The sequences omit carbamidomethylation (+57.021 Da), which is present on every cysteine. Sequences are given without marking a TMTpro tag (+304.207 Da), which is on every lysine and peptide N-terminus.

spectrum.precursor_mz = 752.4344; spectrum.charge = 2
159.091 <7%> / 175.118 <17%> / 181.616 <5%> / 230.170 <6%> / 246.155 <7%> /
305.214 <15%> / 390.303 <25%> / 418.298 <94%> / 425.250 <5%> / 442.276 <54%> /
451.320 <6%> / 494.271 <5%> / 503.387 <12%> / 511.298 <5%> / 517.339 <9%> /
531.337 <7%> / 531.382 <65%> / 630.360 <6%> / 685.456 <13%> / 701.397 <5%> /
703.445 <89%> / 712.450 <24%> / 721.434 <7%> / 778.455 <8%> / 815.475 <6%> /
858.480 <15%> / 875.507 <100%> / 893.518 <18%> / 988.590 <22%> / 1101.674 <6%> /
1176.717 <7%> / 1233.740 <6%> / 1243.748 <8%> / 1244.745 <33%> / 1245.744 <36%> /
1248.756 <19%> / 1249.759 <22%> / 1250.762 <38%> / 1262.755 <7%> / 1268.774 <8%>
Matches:
  LIPGPLS(ph)PVAR [almost certain]
Molecular formula: C60[13C]7H116N15[15N]2O19P
Precursor mass error: -0.3 ppm
Share of listed intensity explained: 64%
Observed mass: 1502.854 Da
Order not fixed by the main ion series: P3-G4, P5-S7, P8-V9
Peak assignments:
875.507  y9-H3PO4
418.298  b1
703.445  precursor-H3PO4²⁺
531.382  b2
442.276  y4
390.303  a1
988.590  y10-H3PO4
175.118  y1
305.214  tag ion
685.456  b4
503.387  a2
778.455  y8-H3PO4
246.155  y2
721.434  y7-H3PO4
511.298  y5-H3PO4
425.250  y4-NH3

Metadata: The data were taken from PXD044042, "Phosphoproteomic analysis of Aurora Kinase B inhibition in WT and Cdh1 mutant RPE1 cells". The analysed material came from Homo sapiens. Urea lysis, reduction/alkylation, LysC/trypsin digestion, TMT16 labelling, pooling, Fe-NTA phosphopeptide enrichment, StageTip desalting; hrMS2 on Orbitrap Eclipse (flow-through fractionated by basic reverse phase for RTS-SPS-MS3). Sample conditions: strain: RPE1; material: cells; tmt mix: wild type and Cdh1 mutant, barasertib and untreated. Digestion enzyme: trypsin. Tandem mass spectra were obtained on Orbitrap Eclipse by means of HCD fragmentation.